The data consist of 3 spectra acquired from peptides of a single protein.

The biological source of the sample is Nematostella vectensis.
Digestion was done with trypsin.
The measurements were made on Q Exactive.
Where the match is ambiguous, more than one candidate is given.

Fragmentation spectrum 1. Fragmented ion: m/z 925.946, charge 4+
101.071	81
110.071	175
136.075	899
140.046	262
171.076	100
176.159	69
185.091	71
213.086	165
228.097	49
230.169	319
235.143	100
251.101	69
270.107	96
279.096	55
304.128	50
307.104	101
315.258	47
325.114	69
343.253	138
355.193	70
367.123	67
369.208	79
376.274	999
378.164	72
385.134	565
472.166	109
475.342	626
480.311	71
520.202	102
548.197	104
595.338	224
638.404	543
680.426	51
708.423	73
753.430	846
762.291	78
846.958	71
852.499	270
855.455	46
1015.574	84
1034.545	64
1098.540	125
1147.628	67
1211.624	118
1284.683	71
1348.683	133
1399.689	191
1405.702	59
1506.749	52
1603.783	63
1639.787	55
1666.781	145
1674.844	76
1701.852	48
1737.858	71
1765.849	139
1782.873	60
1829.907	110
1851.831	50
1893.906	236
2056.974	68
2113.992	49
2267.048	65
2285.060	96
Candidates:
* [TMT6plex]-LHDIM[Oxidation]ENIHGTC[Carbamidomethyl]VQYGTSPDGDYVDYVK[TMT6plex] - 99%
Annotated peaks: 376.274: y1, 136.075: imm(Y), 753.430: y4, 475.342: y2, 385.134: int(PDGD), 638.404: y3, 230.169: whole tag, 852.499: y5, 1893.906: b14, 595.338: b3, 1399.689: y10, 110.071: imm(H), 213.086: int(PD), 1666.781: b12, 1765.849: b13, 343.253: b1, 1348.683: b9, 1098.540: b7, 1211.624: b8, 1829.907: b14-CH4SO, 548.197: int(PDGDY), 270.107: int(PDG), 2285.060: b18-NH3, 101.071: imm(Q), 708.423: b4, 378.164: int(DYV), 1737.858: a13, 1284.683: b9-CH4SO, 185.091: int(SP), 480.311: b2, 251.101: int(DY-CO), 2056.974: b15, 1147.628: b8-CH4SO, 1034.545: b7-CH4SO, 1405.702: b10, 279.096: int(DY), 1506.749: b11, 680.426: a4, 2113.992: b16, 1701.852: b13-CH4SO, 315.258: a1, 855.455: b5

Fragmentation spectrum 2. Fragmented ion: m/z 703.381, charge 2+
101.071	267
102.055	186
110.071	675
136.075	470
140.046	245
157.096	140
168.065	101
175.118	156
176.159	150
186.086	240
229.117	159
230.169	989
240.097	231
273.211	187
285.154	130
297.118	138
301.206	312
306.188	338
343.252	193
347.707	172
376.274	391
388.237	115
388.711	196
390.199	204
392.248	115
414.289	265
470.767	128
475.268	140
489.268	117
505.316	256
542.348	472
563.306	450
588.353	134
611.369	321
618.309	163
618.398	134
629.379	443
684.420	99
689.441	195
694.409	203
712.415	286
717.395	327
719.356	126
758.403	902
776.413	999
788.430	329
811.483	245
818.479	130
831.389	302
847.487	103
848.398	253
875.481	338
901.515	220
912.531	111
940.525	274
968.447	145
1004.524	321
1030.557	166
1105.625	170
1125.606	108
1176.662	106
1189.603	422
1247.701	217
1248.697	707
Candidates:
* [TMT6plex]-IAQSM[Oxidation]VEQGVV - 99%
Annotated peaks: 776.413: b5, 230.169: whole tag, 758.403: b5-H2O, 542.348: b3, 629.379: b4, 1189.603: b9, 875.481: b6, 611.369: b4-H2O, 1004.524: b7, 712.415: b5-CH4SO, 940.525: b7-CH4SO, 101.071: imm(Q), 414.289: b2, 811.483: b6-CH4SO, 343.252: b1, 102.055: imm(E), 285.154: int(QGV), 1125.606: b9-CH4SO, 847.487: a6

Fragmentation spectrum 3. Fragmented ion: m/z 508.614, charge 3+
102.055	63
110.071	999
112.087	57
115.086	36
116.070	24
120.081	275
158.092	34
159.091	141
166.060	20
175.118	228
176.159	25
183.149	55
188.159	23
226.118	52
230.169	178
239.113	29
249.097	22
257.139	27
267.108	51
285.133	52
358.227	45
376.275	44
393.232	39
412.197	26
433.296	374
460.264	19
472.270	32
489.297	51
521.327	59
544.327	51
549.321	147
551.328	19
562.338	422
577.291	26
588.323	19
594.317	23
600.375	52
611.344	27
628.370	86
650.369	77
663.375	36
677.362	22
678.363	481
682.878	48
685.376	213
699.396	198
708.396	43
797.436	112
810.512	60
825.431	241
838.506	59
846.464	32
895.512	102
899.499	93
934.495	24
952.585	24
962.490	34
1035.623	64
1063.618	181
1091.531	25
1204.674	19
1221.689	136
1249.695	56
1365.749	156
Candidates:
* [TMT6plex]-YGVEFHEGK[TMT6plex] - 99%
Annotated peaks: 110.071: imm(H), 678.363: b4, 562.338: y3, 433.296: y2, 120.081: imm(F), 825.431: b5, 699.396: y4, 230.169: whole tag, 549.321: b3, 797.436: a5, 650.369: a4, 102.055: imm(E), 521.327: a3, 285.133: int(FH), 544.327: y3-H2O, 267.108: int(HE), 376.275: y1, 393.232: b1, 962.490: b6, 846.464: y5, 239.113: int(HE-CO), 257.139: int(FH-CO), 1091.531: b7, 934.495: a6, 249.097: int(HE-H2O)

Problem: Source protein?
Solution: Glutamate dehydrogenase (NEMVEDRAFT_v1g227888, A7RFX2).

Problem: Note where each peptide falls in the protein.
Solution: YGVEFHEGK (306-314), LHDIMENIHGTCVQYGTSPDGDYVDYVK (408-435), IAQSMVEQGVV (445-455).

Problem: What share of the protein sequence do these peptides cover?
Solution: 48 of the 455 residues, or 11%.